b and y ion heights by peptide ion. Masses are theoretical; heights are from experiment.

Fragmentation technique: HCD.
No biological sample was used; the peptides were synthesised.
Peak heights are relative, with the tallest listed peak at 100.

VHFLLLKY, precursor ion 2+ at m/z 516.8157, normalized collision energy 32
182.081	25.0 "y1"
237.135	100.0 "b2"
310.176	54.0 "y2"
384.203	51.0 "b3"
423.260	13.0 "y3"
467.281	43.0 "y7++"
497.287	43.0 "b4"
536.344	10.0 "y4"
610.371	58.0 "b5"
649.428	9.0 "y5"
723.455	25.0 "b6"
796.497	27.0 "y6"
933.556	3.0 "y7"

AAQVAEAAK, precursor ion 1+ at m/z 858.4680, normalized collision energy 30
147.113	13.0 "y1"
218.150	10.0 "y2"
271.140	100.0 "b3"
289.187	53.0 "y3"
370.208	56.0 "b4"
418.230	46.0 "y4"
441.246	52.0 "b5"
489.267	51.0 "y5"
570.288	53.0 "b6"
588.335	29.0 "y6"
641.325	70.0 "b7"
712.362	32.0 "b8"

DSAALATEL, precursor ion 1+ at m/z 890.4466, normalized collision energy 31
274.103	37.0 "b3"
345.140	100.0 "b4"
362.192	4.0 "y3"
458.225	43.0 "b5"
529.262	18.0 "b6"
630.309	6.0 "b7"
759.352	4.0 "b8"

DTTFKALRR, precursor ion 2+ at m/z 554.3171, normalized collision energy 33
175.119	54.0 "y1"
217.082	6.0 "b2"
318.130	4.0 "b3"
322.222	6.0 "y5++"
395.756	9.0 "y6++"
446.280	17.0 "y7++"
496.804	100.0 "y8++"
515.341	11.0 "y4"
643.436	5.0 "y5"
664.330	6.0 "b6"
790.505	4.0 "y6"
891.552	3.0 "y7"
933.515	20.0 "b8"

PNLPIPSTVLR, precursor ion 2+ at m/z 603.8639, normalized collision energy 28
175.119	1.0 "y1"
212.103	58.0 "b2"
325.187	48.0 "b3"
336.706	1.0 "y6++"
422.240	3.0 "b4"
441.774	3.0 "y8++"
498.316	7.0 "y9++"
535.324	6.0 "b5"
672.404	29.0 "y6"
785.488	5.0 "y7"
882.541	100.0 "y8"
995.625	11.0 "y9"
1109.668	3.0 "y10"